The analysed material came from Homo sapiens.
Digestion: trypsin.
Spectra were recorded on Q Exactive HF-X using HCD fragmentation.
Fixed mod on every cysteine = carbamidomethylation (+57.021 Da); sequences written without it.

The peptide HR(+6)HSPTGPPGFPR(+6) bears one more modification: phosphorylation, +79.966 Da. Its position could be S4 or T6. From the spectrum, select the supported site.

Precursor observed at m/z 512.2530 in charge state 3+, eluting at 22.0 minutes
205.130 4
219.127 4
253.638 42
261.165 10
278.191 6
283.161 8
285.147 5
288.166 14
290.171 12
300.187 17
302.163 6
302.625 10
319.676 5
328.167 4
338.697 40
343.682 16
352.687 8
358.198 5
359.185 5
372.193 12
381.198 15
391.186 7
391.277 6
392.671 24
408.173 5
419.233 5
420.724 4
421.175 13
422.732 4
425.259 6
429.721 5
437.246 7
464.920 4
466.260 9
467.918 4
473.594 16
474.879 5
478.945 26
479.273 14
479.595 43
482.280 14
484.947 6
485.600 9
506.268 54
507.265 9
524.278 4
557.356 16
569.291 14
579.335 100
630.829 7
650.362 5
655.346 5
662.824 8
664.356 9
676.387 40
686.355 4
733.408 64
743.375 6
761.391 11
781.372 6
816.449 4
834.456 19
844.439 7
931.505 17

When tested against b4²⁺ at 302.625, y8 at 834.456 and y9 at 931.505, the placement at S4 holds and the placement at T6 does not. Result: site S4, HR(+6)HS(ph)PTGPPGFPR(+6).

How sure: very high
Marked peaks:
219.127: b3²⁺
253.638: b4-H3PO4²⁺
261.165: y2-NH3
278.191: y2
283.161: b2-NH3
290.171: y5²⁺
300.187: b2
302.163: b5-H3PO4²⁺
302.625: b4²⁺
338.697: y6²⁺
352.687: b6-H3PO4²⁺
381.198: b7-H3PO4²⁺
392.671: b6-H2O²⁺
419.233: b3-H2O
425.259: y3
429.721: b8-H3PO4²⁺
437.246: b3
466.260: y9²⁺
479.595: precursor-H3PO4³⁺
482.280: y4
506.268: b4-H3PO4
569.291: y11-H3PO4²⁺
579.335: y5
650.362: y12-H3PO4²⁺
676.387: y6
733.408: y7
761.391: b7-H3PO4
816.449: y8-H2O
834.456: y8
931.505: y9